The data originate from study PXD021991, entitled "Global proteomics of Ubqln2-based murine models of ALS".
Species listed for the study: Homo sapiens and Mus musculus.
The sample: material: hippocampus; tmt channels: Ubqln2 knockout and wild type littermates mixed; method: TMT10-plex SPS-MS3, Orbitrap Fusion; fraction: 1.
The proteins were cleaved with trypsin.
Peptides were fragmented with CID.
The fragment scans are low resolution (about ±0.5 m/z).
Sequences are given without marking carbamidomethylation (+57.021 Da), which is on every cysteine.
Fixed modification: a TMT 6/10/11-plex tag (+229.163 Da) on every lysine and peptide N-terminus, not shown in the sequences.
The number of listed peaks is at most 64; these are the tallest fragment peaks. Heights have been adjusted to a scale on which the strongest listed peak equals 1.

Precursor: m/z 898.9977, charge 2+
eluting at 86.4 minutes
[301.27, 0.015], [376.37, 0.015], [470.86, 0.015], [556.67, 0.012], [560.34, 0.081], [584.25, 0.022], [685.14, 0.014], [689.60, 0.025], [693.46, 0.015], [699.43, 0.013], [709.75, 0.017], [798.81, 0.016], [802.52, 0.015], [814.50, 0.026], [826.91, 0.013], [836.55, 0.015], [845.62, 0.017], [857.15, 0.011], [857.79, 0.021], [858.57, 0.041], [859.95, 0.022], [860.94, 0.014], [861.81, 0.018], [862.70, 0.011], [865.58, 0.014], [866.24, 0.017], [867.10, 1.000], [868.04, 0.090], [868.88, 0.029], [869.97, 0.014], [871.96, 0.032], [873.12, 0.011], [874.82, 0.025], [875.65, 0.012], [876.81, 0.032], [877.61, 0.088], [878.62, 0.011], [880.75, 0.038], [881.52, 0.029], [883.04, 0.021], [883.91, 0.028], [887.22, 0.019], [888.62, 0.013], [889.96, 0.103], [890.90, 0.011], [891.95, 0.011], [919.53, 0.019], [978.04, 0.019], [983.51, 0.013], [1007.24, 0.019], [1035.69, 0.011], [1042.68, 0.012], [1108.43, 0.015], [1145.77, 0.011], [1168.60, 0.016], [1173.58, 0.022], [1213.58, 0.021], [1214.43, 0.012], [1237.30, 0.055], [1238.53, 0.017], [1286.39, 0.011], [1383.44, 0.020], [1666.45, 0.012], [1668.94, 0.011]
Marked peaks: 560.34 (y(3)), 689.60 (y(4)), 1213.58 (y(8)), 584.25 (b(4)), 814.50 (b(6)), 889.96 (prec-H2O++), 1214.43 (y(8) isotope)
Best match: ALGITEM(ox)FEPSK
Estimated confidence: 90%
Modified residues: oxidation on M7 | Calculated mass: 1795.9796 Da | Precursor error: +0.7 ppm | Intensity explained: 12% | Backbone bonds with an ion: 4 of 11 | Protein: Glia-derived nexin (Serpine2, Q07235) | Species: Mus musculus | Stretches of unproven order: A1-I4, T5-E6, M7-F8, P10-K12